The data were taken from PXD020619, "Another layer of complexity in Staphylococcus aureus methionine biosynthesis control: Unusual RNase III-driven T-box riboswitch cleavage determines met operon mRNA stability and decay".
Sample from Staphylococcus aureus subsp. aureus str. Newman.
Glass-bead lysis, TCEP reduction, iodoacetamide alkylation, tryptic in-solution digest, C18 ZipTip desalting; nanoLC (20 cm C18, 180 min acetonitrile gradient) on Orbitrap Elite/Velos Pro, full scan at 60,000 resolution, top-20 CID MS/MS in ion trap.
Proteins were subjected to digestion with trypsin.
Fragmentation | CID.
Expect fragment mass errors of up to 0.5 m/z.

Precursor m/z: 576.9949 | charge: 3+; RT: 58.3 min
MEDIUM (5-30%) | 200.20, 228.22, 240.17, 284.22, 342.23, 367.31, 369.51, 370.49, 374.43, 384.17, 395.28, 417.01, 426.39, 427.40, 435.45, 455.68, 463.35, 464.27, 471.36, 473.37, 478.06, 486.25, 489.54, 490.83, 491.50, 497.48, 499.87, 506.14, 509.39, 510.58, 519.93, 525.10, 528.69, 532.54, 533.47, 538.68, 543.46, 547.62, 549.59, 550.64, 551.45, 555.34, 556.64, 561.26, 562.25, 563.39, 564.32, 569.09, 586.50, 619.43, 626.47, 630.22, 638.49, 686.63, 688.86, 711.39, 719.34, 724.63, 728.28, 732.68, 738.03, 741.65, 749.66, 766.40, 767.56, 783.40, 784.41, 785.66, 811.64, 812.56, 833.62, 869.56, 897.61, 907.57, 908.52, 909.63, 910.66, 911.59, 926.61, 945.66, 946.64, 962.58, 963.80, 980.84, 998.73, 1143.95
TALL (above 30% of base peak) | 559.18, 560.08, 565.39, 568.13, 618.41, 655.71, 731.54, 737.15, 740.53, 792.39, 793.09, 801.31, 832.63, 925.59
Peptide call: KQTIDPTLTLEDVKK (prob. 99%)
Precursor error: -2.3 ppm
Bonds covered: 12 of 14
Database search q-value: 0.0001
Protein's organism: Staphylococcus aureus
Order not shown by the fragments: P6-T7, V13-K14
Peak identities:
ion	m/z
b2-NH3	240.17
y3	374.43
y7^2	417.01
y8^2	473.37
y4	489.54
b9^2	499.87
b10^2	556.64
b5	586.50
y5	618.41
y5 iso1	619.43
y11^2	630.22
y12^2	686.63
b13^2 or y13-H2O^2	728.28
y6	731.54
y6 iso1	732.68
y13^2	737.15
b7	784.41
b14^2	792.39
y14^2	801.31
y7	832.63
y7 iso1	833.62
b8	897.61
y8	945.66
y8 iso1	946.64
b9	998.73